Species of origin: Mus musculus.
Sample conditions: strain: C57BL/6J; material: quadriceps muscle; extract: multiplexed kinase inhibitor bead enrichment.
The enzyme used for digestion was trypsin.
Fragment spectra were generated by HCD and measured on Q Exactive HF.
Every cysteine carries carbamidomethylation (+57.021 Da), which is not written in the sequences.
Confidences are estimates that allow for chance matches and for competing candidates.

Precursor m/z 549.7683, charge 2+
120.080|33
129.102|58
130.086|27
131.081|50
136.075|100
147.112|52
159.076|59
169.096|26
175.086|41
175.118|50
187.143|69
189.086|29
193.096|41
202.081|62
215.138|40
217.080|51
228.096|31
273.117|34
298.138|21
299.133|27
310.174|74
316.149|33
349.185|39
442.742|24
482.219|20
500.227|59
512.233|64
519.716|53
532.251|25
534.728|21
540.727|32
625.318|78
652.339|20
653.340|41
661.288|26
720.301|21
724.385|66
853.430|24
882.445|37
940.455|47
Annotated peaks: 136.075 imm. Y, 625.318 y5, 310.174 y2, 724.385 y6, 512.233 y4, 159.076 b2, 129.102 y1-H2O, 147.112 y1, 131.081 a2, 940.455 y8, 316.149 internal SEV, 228.096 b3-H2O, 130.086 y1-NH3, 853.430 y7, 298.138 internal SEV-H2O
Assignment: ASSEVISDYK
Estimated confidence: almost certain
Elemental formula: C47H75N11O19
Calculated monoisotopic mass: 1097.5241 Da
Explained intensity: 46%
Bond coverage: 7 of 9
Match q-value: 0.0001
Protein match: Nebulin-related-anchoring protein (Nrap, Q80XB4)
Stretches of unproven order: A1-S2, S7-D8